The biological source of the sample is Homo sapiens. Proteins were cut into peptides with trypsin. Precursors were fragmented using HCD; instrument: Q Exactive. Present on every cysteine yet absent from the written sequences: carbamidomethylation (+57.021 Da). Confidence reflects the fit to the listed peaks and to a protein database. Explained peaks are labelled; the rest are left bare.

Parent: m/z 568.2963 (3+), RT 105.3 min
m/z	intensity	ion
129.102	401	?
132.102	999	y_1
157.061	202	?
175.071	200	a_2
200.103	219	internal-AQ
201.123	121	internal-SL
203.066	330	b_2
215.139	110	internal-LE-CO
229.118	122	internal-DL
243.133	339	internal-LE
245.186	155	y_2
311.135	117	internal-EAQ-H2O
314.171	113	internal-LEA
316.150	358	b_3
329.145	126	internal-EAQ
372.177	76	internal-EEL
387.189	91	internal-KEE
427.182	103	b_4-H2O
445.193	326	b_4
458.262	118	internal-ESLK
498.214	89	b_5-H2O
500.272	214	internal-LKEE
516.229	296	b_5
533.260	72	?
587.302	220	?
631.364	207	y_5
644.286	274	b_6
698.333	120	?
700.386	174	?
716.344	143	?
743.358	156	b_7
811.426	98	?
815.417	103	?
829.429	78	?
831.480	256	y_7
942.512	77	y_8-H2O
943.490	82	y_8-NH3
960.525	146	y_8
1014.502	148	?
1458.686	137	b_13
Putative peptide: SDLEAQVESLKEELL
Probability: 50%
Other contenders: SDLEAQVESLKEELI (50%)
These differ only by I and L, which have the same mass.
Measured neutral mass: 1701.867 Da